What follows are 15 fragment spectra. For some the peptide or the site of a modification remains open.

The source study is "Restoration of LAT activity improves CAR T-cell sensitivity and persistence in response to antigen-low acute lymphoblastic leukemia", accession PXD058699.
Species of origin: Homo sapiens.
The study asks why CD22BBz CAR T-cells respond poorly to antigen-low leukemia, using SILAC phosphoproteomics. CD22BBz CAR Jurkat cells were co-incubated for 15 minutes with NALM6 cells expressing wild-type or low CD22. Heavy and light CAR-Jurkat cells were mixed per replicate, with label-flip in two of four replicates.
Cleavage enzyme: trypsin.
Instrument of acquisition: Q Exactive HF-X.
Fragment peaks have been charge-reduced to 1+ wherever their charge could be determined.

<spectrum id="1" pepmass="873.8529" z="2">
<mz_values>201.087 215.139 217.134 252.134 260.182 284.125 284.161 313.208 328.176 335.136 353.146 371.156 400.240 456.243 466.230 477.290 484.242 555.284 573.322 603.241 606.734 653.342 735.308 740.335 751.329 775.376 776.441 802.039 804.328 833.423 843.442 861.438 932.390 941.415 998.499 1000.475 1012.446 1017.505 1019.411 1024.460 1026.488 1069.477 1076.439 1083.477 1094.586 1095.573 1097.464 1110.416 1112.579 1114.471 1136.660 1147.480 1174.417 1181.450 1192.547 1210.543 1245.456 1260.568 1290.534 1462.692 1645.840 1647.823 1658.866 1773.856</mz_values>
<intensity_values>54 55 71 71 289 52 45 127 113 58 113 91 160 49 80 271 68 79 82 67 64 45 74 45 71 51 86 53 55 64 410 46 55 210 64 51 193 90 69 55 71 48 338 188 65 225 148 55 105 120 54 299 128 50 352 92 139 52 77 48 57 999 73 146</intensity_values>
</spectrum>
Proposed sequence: EATSLAGSQS(+79.97)YEDM(+15.99)R(+6.02) (highly likely, 95%)
Modifications: phosphorylation on S10, oxidation on M14 and a heavy SILAC label on R15
Cleavages seen: 5 of 14
Order not fixed by the main ion series: E1-A2, T3-L5, G7-S10, Y11-D13, M14-R15
Fragment ions:
201.087 → b2
284.125 → b3-H2O
328.176 → y2
371.156 → b4-H2O
484.242 → b5-H2O
735.308 → y5
804.328 → y6-H3PO4
932.390 → y7-H3PO4
1019.411 → y8-H3PO4
1076.439 → y9-H3PO4
1110.416 → y9-CH4SO
1147.480 → y10-H3PO4
1174.417 → y9
1245.456 → y10
1260.568 → y11-H3PO4

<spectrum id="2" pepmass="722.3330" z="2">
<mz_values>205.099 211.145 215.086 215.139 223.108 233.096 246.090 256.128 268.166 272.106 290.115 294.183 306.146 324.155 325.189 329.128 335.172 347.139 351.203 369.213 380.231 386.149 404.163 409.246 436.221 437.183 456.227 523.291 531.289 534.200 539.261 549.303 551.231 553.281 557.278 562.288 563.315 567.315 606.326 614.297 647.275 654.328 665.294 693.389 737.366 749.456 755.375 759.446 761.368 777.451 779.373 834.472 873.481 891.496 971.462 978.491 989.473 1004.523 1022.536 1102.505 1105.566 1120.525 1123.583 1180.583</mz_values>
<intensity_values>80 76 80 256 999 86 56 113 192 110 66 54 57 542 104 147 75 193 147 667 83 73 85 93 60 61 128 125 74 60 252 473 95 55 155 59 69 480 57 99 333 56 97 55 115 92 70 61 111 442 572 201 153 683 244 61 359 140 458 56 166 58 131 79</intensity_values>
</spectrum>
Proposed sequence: LTAT(+79.97)PTPLGGMTGF (highly likely, 95%)
Modifications: phosphorylation on T4
Cleavages seen: 5 of 13
Order not fixed by the main ion series: L1-T2, A3-T6, P7-G10, G13-F14
Fragment ions:
205.099 → y2-H2O
211.145 → int. PL
215.086 → int. MT-H2O
215.139 → b2
223.108 → y2
233.096 → int. MT
246.090 → int. GGM
268.166 → b3-H2O
272.106 → int. GMT-H2O
290.115 → int. GMT
306.146 → y3-H2O
324.155 → y3
325.189 → int. PLGG
347.139 → int. GGMT
369.213 → b4-H3PO4
409.246 → int. PTPL
437.183 → y4-H2O
456.227 → int. PLGGM
523.291 → int. PTPLGG
551.231 → y6-H2O
557.278 → int. PLGGMT
567.315 → b6-H3PO4
647.275 → b6-H2O
665.294 → b6
761.368 → y8-H2O
777.451 → b8-H3PO4
779.373 → y8
834.472 → b9-H3PO4
891.496 → b10-H3PO4
971.462 → b10-H2O
989.473 → b10
1022.536 → b11-H3PO4
1102.505 → b11-H2O
1120.525 → b11
1123.583 → b12-H3PO4

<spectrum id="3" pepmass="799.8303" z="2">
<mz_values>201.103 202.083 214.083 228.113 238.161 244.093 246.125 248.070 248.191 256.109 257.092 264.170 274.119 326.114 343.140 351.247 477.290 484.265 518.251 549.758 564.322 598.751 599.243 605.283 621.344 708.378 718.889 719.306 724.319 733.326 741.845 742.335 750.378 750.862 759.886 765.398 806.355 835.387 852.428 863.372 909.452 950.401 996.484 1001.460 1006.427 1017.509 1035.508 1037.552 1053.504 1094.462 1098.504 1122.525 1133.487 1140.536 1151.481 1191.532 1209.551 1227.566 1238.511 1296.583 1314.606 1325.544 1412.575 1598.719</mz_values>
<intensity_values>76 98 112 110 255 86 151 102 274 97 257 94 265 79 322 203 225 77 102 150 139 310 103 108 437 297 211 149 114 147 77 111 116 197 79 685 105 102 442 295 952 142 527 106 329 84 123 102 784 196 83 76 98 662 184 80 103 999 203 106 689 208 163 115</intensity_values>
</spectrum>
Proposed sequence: WSSSGSGSGSGSGS(+79.97)LGR(+6.02) (highly likely, 95%)
Modifications: phosphorylation on S14 and a heavy SILAC label on R17
Cleavages seen: 10 of 16
Order not fixed by the main ion series: S6-G7, S10-S14, G16-R17
Fragment ions:
202.083 → int. GSG
238.161 → y2
246.125 → a2
256.109 → b2-H2O
274.119 → b2
343.140 → b3-H2O
351.247 → y3
477.290 → y5-H3PO4
564.322 → y6-H3PO4
621.344 → y7-H3PO4
708.378 → y8-H3PO4
765.398 → y9-H3PO4
806.355 → y8
852.428 → y10-H3PO4
863.372 → y9
909.452 → y11-H3PO4
950.401 → y10
996.484 → y12-H3PO4
1053.504 → y13-H3PO4
1094.462 → y12
1140.536 → y14-H3PO4
1151.481 → y13
1227.566 → y15-H3PO4
1238.511 → y14
1314.606 → y16-H3PO4
1325.544 → y15
1412.575 → y16

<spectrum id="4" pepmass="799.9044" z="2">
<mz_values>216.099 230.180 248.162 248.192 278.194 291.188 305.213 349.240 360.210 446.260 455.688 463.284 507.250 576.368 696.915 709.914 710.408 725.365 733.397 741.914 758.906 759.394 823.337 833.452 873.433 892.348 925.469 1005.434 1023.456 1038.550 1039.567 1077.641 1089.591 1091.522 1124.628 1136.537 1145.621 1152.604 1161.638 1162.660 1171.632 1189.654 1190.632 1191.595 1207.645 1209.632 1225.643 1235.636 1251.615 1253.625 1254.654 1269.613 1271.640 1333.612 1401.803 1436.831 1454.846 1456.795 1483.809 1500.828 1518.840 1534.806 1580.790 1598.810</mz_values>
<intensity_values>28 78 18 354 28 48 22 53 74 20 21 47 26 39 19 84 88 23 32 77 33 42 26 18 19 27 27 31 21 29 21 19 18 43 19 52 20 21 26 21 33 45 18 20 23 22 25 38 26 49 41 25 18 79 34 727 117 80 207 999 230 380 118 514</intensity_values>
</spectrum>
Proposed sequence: R(+6.02)QS(+79.97)M(+15.99)AFSILNTPK(+4.03) (almost certain, 99%)
Modifications: a heavy SILAC label on R1, phosphorylation on S3, oxidation on M4 and a SILAC label on K13
Cleavages seen: 7 of 12
Order not fixed by the main ion series: R1-Q2, S3-F6, P12-K13
Fragment ions:
230.180 → y2-H2O
248.192 → y2
291.188 → b2
349.240 → y3
360.210 → b3-H3PO4
446.260 → y4-NH3
455.688 → b7^2
463.284 → y4
507.250 → b4-H3PO4
576.368 → y5
725.365 → b6-H3PO4
823.337 → b6
892.348 → b7-H2O
925.469 → b8-H3PO4
1005.434 → b8-H2O
1023.456 → b8
1038.550 → b9-H3PO4
1136.537 → b9
1152.604 → b10-H3PO4
1253.625 → b11-H3PO4
1333.612 → b11-H2O
1598.810 → precursor

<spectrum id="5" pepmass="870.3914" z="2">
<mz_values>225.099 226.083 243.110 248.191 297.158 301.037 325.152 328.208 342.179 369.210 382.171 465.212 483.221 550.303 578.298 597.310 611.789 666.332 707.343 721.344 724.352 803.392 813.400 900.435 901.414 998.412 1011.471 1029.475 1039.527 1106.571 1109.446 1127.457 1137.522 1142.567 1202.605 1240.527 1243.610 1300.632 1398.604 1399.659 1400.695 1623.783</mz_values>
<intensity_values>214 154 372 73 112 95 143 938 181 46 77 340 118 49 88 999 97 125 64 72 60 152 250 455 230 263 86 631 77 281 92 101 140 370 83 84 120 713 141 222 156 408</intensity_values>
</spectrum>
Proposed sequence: QNVGTLESFS(+79.97)PGDFR(+6.02) (almost certain, 99%)
Modifications: phosphorylation on S10 and a heavy SILAC label on R15
Cleavages seen: 7 of 14
Order not fixed by the main ion series: Q1-N2, G4-L6, S8-S10, G12-D13, F14-R15
Fragment ions:
225.099 → b2-H2O
226.083 → b2-NH3
243.110 → b2
325.152 → b3-NH3
328.208 → y2
342.179 → b3
382.171 → b4-NH3
483.221 → b5-NH3
597.310 → y5
666.332 → y6-H3PO4
813.400 → y7-H3PO4
900.435 → y8-H3PO4
998.412 → y8
1029.475 → y9-H3PO4
1109.446 → y9-H2O
1127.457 → y9
1240.527 → b11
1243.610 → y11-H3PO4
1300.632 → y12-H3PO4
1398.604 → y12

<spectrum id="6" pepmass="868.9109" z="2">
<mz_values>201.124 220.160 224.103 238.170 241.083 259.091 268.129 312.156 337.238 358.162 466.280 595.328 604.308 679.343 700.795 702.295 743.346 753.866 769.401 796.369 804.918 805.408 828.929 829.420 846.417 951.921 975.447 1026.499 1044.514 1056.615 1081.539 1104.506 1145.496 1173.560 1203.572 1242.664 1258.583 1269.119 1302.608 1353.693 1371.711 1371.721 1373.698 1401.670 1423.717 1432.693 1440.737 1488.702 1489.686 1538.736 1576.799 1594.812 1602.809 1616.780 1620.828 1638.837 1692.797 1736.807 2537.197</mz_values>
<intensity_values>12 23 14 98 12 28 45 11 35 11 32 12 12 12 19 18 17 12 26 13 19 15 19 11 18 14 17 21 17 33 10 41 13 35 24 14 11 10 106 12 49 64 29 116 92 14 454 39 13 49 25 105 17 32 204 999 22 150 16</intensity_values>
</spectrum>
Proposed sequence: TPS(+79.97)EADR(+6.02)WLEEVSK(+4.03) (almost certain, 98%)
Modifications: phosphorylation on S3, a heavy SILAC label on R7 and a SILAC label on K14
Cleavages seen: 8 of 13
Order not fixed by the main ion series: T1-P2, A5-D6, R7-L9, S13-K14
Fragment ions:
220.160 → y2-H2O
238.170 → y2
268.129 → b3-H3PO4
337.238 → y3
358.162 → int. EEV
466.280 → y4
595.328 → y5
700.795 → b11^2
769.401 → y13-H3PO4^2
1044.514 → b9-H3PO4
1056.615 → y8
1173.560 → b10-H3PO4
1242.664 → y10
1302.608 → b11-H3PO4
1353.693 → y11-H2O
1371.711 → y11
1401.670 → b12-H3PO4
1440.737 → y12-H3PO4
1488.702 → b13-H3PO4
1538.736 → y12
1736.807 → precursor

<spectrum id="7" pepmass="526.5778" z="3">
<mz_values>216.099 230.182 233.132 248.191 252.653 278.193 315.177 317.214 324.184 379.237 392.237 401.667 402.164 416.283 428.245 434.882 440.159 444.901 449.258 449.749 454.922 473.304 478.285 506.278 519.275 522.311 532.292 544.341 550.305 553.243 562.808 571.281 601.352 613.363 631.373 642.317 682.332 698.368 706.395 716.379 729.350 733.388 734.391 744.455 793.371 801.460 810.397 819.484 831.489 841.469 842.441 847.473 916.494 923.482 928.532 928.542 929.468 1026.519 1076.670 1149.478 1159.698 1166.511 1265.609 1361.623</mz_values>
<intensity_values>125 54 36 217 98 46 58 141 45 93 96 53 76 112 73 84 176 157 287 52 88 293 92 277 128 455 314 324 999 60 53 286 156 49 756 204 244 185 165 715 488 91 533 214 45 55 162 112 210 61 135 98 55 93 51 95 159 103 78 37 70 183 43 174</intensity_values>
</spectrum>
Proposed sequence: SQPVY(+79.97)IQYSNHR(+6.02) (highly likely, 90%)
Modifications: phosphorylation on Y5 and a heavy SILAC label on R12
Cleavages seen: 6 of 11
Order not fixed by the main ion series: S1-Q2, P3-V4, S9-R12
Fragment ions:
216.099 → b2
519.275 → y4
682.332 → y5
793.371 → y6-NH3
810.397 → y6
923.482 → y7
1149.478 → y8-NH3
1166.511 → y8

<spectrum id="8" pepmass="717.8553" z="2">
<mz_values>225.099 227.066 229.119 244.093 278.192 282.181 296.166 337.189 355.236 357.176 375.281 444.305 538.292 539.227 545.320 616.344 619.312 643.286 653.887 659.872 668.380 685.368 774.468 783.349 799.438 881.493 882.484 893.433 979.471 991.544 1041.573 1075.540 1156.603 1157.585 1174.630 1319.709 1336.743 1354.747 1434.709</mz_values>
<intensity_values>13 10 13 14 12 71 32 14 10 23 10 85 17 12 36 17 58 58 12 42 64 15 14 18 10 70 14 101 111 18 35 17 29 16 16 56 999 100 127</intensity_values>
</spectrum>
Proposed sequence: R(+6.02)VLS(+79.97)PEELEDR(+6.02) (highly likely, 90%)
Modifications: a heavy SILAC label on R1, phosphorylation on S4 and a heavy SILAC label on R11
Cleavages seen: 4 of 10
Order not fixed by the main ion series: R1-L3, P5-E7, L8-E9, D10-R11
Fragment ions:
296.166 → y2
375.281 → b3
444.305 → b4-H3PO4
538.292 → y4
799.438 → b7-H3PO4
893.433 → y7
1041.573 → b9-H3PO4
1075.540 → y9-H3PO4
1156.603 → b10-H3PO4
1434.709 → precursor

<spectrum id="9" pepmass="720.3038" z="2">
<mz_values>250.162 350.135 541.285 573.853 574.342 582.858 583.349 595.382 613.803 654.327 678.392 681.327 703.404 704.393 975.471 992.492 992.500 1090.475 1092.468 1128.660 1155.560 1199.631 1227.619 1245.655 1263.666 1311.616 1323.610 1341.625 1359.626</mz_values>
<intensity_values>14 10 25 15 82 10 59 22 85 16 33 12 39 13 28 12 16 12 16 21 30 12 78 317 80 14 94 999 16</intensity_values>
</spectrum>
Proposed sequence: DAYSSFGSR(+6.02)DS(+79.97)R(+6.02) (highly likely, 85%)
Modifications: a heavy SILAC label on R9, phosphorylation on S11 and a heavy SILAC label on R12
Cleavages seen: 2 of 11
Order not fixed by the main ion series: D1-Y3, S4-D10, S11-R12
Fragment ions:
250.162 → y2-H3PO4
350.135 → b3
613.803 → y11-H3PO4^2
992.492 → y9-H3PO4
1090.475 → y9
1092.468 → b10
1155.560 → y10-H3PO4

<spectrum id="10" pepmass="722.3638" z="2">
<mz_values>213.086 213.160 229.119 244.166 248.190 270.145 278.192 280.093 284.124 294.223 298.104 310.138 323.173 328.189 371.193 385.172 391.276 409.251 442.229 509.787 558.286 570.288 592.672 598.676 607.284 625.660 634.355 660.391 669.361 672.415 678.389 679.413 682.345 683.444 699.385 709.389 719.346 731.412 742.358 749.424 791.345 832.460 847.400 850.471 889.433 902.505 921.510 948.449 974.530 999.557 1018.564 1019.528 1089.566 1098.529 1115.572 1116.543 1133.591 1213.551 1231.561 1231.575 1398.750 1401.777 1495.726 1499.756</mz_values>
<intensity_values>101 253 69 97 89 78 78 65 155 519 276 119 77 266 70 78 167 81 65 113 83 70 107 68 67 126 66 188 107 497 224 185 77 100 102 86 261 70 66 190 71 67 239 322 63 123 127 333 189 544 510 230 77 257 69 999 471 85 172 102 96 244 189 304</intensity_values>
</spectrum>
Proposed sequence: VIDPATATS(+79.97)VDLR(+6.02) (more likely than not, 65%) / VIDPATAT(+79.97)SVDLR(+6.02) (less likely, 35%)
Positional isomers that this scan does not fully resolve.
Fragment ions for the leading candidate:
213.086 → int. DP
213.160 → b2
229.119 → int. ID
270.145 → int. PAT
284.124 → int. DPA
294.223 → y2
328.189 → b3
385.172 → int. DPAT
409.251 → y3
442.229 → int. PATAT
509.787 → y10-H3PO4^2
607.284 → y11-H2O^2
678.389 → y6-H3PO4
749.424 → y7-H3PO4
847.400 → y7
850.471 → y8-H3PO4
921.510 → y9-H3PO4
948.449 → y8
1018.564 → y10-H3PO4
1098.529 → y10-H2O
1116.543 → y10
1133.591 → y11-H3PO4
1213.551 → y11-H2O
1231.561 → y11

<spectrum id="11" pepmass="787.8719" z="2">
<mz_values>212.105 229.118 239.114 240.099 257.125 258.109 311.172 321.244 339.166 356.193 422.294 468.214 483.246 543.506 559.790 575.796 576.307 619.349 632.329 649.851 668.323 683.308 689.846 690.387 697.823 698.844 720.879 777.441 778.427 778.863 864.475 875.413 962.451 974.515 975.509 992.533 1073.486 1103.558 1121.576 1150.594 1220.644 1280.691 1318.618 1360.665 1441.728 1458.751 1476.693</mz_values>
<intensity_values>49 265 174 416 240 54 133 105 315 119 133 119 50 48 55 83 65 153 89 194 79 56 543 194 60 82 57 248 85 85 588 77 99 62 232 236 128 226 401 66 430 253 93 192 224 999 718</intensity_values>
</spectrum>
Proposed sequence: QQVEQSSAS(+79.97)QTGIK(+4.03) (about even, 60%) / QQVEQSS(+79.97)ASQTGIK(+4.03) (less likely, 35%)
Positional isomers that this scan does not fully resolve.
Fragment ions for the leading candidate:
229.118 → int. VE
239.114 → b2-H2O
240.099 → b2-NH3
257.125 → b2
258.109 → int. EQ
321.244 → y3
339.166 → b3-NH3
356.193 → b3
422.294 → y4
468.214 → b4-NH3
777.441 → y8-H3PO4
778.863 → precursor-H2O^2
864.475 → y9-H3PO4
875.413 → y8
962.451 → y9
992.533 → y10-H3PO4
1073.486 → y10-NH3
1121.576 → y11-H3PO4
1220.644 → y12-H3PO4
1318.618 → y12

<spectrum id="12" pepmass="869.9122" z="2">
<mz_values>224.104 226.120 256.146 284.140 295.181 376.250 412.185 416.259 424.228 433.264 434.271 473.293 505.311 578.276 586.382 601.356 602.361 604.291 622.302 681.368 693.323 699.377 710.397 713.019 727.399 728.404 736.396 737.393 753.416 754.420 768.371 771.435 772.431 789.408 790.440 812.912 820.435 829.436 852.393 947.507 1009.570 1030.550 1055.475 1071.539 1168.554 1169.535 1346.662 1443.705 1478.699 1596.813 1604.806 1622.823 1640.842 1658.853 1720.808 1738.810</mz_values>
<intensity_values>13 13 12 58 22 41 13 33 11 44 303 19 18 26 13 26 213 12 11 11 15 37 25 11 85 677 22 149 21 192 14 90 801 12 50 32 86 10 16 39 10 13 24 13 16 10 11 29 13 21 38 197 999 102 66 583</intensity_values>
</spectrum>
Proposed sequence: R(+6.02)LQS(+79.97)IGTENTEENR(+6.02) (highly likely, 85%)
Modifications: a heavy SILAC label on R1, phosphorylation on S4 and a heavy SILAC label on R14
Cleavages seen: 5 of 13
Order not fixed by the main ion series: R1-S4, G6-E8, N9-E11, N13-R14
Fragment ions:
295.181 → y2
424.228 → y3
473.293 → b4-H3PO4
586.382 → b5-H3PO4
768.371 → y6
1055.475 → y9
1168.554 → y10
1169.535 → b10-NH3
1346.662 → b12-H3PO4
1478.699 → y13-H3PO4

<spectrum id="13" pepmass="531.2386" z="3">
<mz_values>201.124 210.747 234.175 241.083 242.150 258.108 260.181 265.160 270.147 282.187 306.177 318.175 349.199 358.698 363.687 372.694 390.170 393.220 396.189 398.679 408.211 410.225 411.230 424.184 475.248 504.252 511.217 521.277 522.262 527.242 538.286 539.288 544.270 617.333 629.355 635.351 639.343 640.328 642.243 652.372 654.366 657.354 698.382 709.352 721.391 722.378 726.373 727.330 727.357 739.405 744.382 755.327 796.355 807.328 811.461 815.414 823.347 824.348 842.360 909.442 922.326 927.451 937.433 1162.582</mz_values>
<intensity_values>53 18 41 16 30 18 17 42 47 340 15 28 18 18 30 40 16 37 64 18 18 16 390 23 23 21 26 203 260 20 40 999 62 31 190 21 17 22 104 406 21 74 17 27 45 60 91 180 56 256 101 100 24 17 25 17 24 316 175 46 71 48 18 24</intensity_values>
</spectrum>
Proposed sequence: TK(+4.03)DS(+79.97)GS(+79.97)ISLQETR(+6.02) (almost certain, 98%)
Modifications: a SILAC label on K2, phosphorylation on S4, phosphorylation on S6 and a heavy SILAC label on R13
Cleavages seen: 7 of 12
Order not fixed by the main ion series: T1-K2, S4-I7, T12-R13
Fragment ions:
201.124 → int. IS
234.175 → b2
242.150 → int. LQ
258.108 → int. QE
265.160 → y2-NH3
270.147 → y4^2
282.187 → y2
318.175 → y5-NH3^2
349.199 → b3
393.220 → y3-H2O
411.230 → y3
475.248 → b5-H3PO4
521.277 → y4-H2O
522.262 → y4-NH3
539.288 → y4
635.351 → y5-NH3
642.243 → b6-H3PO4
652.372 → y5
721.391 → y6-H2O
722.378 → y6-NH3
739.405 → y6
755.327 → b7-H3PO4
796.355 → precursor^2
842.360 → b8-H3PO4
922.326 → b8-H2O

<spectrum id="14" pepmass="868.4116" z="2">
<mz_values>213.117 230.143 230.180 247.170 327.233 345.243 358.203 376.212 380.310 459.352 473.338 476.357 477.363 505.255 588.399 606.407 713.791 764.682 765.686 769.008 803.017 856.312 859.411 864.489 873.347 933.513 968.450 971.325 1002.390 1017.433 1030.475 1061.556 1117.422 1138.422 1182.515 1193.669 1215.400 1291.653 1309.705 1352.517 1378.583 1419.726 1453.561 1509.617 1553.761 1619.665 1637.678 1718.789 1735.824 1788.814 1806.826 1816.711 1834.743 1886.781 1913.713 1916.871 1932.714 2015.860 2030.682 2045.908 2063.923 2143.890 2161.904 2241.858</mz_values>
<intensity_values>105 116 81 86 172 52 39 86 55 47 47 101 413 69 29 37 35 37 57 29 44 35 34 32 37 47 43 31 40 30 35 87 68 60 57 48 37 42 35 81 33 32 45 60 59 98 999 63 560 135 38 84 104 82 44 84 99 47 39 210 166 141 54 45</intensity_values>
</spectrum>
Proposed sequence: not identified

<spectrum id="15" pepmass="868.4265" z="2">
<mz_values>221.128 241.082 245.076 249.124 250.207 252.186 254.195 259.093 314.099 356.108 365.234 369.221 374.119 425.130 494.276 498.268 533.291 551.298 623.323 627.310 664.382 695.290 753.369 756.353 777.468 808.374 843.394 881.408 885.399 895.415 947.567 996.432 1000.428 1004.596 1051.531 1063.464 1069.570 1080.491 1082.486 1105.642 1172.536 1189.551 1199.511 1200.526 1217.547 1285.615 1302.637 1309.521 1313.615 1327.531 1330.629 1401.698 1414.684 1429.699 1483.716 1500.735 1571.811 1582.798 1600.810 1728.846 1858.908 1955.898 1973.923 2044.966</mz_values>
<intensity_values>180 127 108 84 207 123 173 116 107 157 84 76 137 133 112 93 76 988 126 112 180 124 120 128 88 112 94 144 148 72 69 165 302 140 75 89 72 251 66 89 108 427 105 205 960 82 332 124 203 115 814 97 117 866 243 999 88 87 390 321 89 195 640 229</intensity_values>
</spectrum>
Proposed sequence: TFNTS(+79.97)TGGLLLPSDTK(+4.03) (about even, 50%) / TFNT(+79.97)STGGLLLPSDTK(+4.03) (less likely, 35%)
Positional isomers that this scan does not fully resolve.
Fragment ions for the leading candidate:
221.128 → a2
249.124 → b2
252.186 → y2
533.291 → y5-H2O
551.298 → y5
664.382 → y6
777.468 → y7
947.567 → y9
1004.596 → y10
1105.642 → y11